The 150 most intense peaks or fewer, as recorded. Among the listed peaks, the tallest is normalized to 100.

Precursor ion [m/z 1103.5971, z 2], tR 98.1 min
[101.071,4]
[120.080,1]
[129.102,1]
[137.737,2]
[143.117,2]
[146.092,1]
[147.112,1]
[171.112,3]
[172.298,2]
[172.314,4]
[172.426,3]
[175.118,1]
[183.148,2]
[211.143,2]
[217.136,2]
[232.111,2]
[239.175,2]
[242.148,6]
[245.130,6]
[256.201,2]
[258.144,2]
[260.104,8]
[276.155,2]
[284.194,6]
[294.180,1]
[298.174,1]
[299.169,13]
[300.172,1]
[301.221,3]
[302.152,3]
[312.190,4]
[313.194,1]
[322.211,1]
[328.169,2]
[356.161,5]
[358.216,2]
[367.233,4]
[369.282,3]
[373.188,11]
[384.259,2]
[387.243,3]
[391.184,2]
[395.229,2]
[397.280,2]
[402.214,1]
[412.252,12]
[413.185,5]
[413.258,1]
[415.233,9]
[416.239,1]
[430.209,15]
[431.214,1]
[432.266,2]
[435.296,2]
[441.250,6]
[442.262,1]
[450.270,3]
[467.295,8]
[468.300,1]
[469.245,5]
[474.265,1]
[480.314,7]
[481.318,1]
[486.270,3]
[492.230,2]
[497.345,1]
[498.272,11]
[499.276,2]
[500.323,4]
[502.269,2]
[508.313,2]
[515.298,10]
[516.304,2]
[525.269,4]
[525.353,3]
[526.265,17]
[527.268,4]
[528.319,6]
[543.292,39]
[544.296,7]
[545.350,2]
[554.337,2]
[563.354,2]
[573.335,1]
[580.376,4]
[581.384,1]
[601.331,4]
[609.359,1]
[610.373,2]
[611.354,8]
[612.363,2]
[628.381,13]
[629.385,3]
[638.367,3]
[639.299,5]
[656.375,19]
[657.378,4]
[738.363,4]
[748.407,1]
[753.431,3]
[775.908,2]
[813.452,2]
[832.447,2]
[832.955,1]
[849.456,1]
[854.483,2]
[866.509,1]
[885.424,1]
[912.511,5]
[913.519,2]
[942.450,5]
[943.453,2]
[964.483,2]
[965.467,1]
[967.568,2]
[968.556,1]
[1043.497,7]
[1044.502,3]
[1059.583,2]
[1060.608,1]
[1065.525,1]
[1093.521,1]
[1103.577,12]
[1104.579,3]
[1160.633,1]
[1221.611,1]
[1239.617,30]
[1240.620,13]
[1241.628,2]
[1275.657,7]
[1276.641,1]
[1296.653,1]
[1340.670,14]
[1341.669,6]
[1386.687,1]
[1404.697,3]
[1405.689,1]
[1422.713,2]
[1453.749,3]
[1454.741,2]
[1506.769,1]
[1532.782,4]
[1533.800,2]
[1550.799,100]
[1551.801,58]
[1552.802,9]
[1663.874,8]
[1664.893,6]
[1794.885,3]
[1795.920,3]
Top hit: LGIQMLPITPVTGFVFTDEK
P(correct): 0.99
PTMs: none
Error: +1.9 ppm
Share of listed intensity explained: 71%
Backbone bonds with an ion: 17 of 19
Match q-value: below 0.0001
Precursor neutral mass: 2205.180 Da
Order not shown by the fragments: L1-G2, P10-V11
Marked peaks:
101.07: imm. Q
120.08: imm. F
129.10: y_1-18
143.12: a_2
147.11: y_1
171.11: b_2
183.15: int. LP-28
211.14: int. LP
217.14: int. ML-28
232.11: int. QM-28
242.15: int. IQ
245.13: int. ML
256.20: a_3
258.14: y_2-18
260.10: int. QM
276.16: y_2
284.19: b_3
294.18: int. PIT-18
298.17: int. TPV
299.17: int. GIQ
300.17: int. GIQ isotope
312.19: int. PIT
313.19: int. PIT isotope
373.19: int. IQM
384.26: a_4
391.18: y_3
395.23: b_4-17
412.25: b_4
413.26: b_4 isotope
430.21: int. GIQM
431.21: int. GIQM isotope
486.27: int. IQML
492.23: y_4
508.31: int. PITPV
515.30: a_5
516.30: a_5 isotope
526.27: b_5-17
527.27: b_5-17 isotope
543.29: b_5
544.30: b_5 isotope
601.33: int. PVTGFV
609.36: int. PITPVT
628.38: a_6
629.39: a_6 isotope
638.37: b_6-18
639.30: y_5
656.38: b_6
657.38: b_6 isotope
738.36: y_6
753.43: b_7
775.91: y_14^2+
832.45: y_15^2+
832.96: y_15^2+ isotope
866.51: b_8
885.42: y_7
942.45: y_8
943.45: y_8 isotope
967.57: b_9
1043.50: y_9
1044.50: y_9 isotope
1221.61: y_11-18
1239.62: y_11
1240.62: y_11 isotope
1241.63: y_11 2nd isotope
1340.67: y_12
1341.67: y_12 isotope
1453.75: y_13
1454.74: y_13 isotope
1532.78: y_14-18
1550.80: y_14
1551.80: y_14 isotope
1552.80: y_14 2nd isotope
1663.87: y_15

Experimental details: Organism(s): Marchantia polymorpha. Sample conditions: run type: fraction series; material: thallus with rhizoids; pooled conditions: Tak-1, Tak-2, Mpfer-1, Mpmri-1; extract: strong cation exchange fractionation; fraction: SCX fraction 8. The proteins were cleaved with trypsin. Instrument: Q Exactive Plus (fragmentation by HCD).